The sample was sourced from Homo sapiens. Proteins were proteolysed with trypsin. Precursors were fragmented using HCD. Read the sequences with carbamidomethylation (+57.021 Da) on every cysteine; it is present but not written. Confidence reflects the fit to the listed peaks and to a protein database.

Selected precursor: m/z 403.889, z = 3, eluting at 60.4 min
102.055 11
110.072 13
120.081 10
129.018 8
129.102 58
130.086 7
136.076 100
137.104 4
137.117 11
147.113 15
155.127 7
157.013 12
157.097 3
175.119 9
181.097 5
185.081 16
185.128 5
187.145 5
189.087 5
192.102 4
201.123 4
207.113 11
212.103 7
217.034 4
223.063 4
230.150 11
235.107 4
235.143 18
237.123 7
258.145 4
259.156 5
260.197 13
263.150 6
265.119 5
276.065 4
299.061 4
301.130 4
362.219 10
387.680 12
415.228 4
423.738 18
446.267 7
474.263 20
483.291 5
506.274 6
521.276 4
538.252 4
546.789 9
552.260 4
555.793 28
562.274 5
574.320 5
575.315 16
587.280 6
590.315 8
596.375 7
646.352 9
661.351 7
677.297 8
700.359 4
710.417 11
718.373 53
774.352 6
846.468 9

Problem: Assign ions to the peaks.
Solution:
  147.113 y1 +K
  260.197 y2 +L
  590.315 y6
  661.351 y7 +A
  718.373 y8 +G
  846.468 y9 +K
  423.738 y9++
  474.263 y10++ +T
  555.793 y11++ +Y
  129.102 y1-H2O
  130.086 y1-NH3
  258.145 y5-H2O++
  700.359 y8-H2O
  415.228 y9-NH3++
  546.789 y11-H2O++
  235.143 a2
  230.150 internal-TK
  237.123 internal-YT-CO
  265.119 internal-YT
  102.055 imm E
  136.076 imm Y

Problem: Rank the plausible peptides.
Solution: VYTKGAGSGELK
Probability correct: 0.99

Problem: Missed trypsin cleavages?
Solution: Cleavage was missed after K4, for a total of 1.

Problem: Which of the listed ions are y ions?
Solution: y1, y2, y6, y7, y8, y9, y10 and y11.

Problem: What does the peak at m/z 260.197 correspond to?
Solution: The ion at m/z 260.197 is y2, corresponding to the last 2 residues (LK), charge 1+.